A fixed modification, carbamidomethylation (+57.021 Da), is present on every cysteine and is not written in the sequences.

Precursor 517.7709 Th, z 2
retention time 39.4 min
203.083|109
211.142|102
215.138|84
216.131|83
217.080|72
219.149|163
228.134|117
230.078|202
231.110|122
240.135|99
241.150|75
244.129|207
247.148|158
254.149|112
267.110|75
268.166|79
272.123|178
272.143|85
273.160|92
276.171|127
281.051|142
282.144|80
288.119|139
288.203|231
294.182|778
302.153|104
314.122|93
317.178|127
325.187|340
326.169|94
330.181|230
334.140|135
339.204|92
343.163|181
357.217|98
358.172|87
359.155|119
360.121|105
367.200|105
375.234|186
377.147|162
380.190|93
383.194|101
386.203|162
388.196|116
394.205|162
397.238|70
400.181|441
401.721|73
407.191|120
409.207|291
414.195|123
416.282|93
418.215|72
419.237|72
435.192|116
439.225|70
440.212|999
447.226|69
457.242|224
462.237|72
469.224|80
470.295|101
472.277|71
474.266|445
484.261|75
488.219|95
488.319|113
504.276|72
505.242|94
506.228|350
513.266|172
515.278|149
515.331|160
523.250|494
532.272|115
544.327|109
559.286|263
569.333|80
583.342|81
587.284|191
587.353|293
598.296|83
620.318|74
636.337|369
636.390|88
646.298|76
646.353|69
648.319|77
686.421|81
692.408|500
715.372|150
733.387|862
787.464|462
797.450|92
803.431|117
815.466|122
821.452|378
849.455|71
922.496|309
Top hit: MAVPINDFK - 0.99
Mods: none | Precursor error: +0.6 ppm | Matched intensity: 34% | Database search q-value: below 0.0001 | Neutral mass: 1033.527 Da
Identified fragments: 440.212 (int PIND), 733.387 (y6), 294.182 (y2), 523.250 (y4), 636.337 (y5), 506.228 (y4-NH3), 325.187 (int PIN), 409.207 (y3), 587.284 (int PINDF), 343.163 (int IND), 377.147 (int NDF), 715.372 (y6-H2O), 276.171 (y2-H2O), 203.083 (b2), 367.200 (y6++), 302.153 (b3), 505.242 (y4-H2O), 268.166 (int AVP)
Another precursor seems to contribute: VFTVIPTTR (2+, m/z 517.31): 474.266 (y4), 587.353 (y5), 686.421 (y6), 787.464 (y7)

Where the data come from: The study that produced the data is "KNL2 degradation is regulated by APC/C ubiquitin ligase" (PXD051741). Sample species: Arabidopsis thaliana. Sample details: extract: IgG bead affinity purification, in-gel tryptic digest. Digestion enzyme: trypsin. The mass spectrometer was maXis.